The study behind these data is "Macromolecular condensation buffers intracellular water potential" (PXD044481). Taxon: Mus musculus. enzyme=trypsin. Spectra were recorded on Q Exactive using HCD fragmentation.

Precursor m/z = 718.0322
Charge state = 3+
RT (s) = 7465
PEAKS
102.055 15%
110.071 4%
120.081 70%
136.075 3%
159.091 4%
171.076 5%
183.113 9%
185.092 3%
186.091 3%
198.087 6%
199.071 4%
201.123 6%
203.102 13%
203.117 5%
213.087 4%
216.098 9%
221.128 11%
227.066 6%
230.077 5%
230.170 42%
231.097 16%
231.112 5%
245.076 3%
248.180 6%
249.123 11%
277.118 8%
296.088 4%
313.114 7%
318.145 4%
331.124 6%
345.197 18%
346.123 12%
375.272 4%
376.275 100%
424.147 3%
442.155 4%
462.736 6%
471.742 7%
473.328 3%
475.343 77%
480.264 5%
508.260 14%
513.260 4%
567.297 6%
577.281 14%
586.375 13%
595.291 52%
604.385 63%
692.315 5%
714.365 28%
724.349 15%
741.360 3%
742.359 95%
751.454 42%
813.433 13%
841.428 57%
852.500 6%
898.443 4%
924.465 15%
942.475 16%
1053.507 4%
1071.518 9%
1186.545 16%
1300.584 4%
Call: [+229.1629]-DYSFVTEDNTFEVK[+229.1629]
Match confidence: 99%
Alternatives: none
Elemental formula: C92[13C]8H148N18[15N]2O32
Theoretical neutral mass: 2151.0778 Da
Matched intensity: 92%
Backbone bonds with an ion: 13 of 13
Precursor neutral mass: 2151.075 Da
Order not shown by the fragments: none
Fragment annotation: E immonium = 102.055; F immonium = 120.081; Y immonium = 136.075; internal VT-H2O = 183.113; internal NT-H2O = 198.087; internal VT = 201.123; internal TE-CO = 203.102; internal TE-H2O = 213.087; internal NT = 216.098; internal TF-CO = 221.128; internal ED-H2O = 227.066; internal DN = 230.077; cleaved tag = 230.170; internal TE = 231.097; internal TF-H2O = 231.112; internal ED = 245.076; internal TF = 249.123; internal FE = 277.118; internal DNT-H2O = 313.114; internal DNT = 331.124; b1 = 345.197; internal TED = 346.123; y1 = 376.275; y2 = 475.343; a2 = 480.264; b2 = 508.260; a3 = 567.297; b3-H2O = 577.281; y3-H2O = 586.375; b3 = 595.291; y3 = 604.385; a4 = 714.365; b4-H2O = 724.349; b4 = 742.359; y4 = 751.454; a5 = 813.433; b5 = 841.428; y5 = 852.500; b6-H2O = 924.465; b6 = 942.475; b7-H2O = 1053.507; b7 = 1071.518; b8 = 1186.545; b9 = 1300.584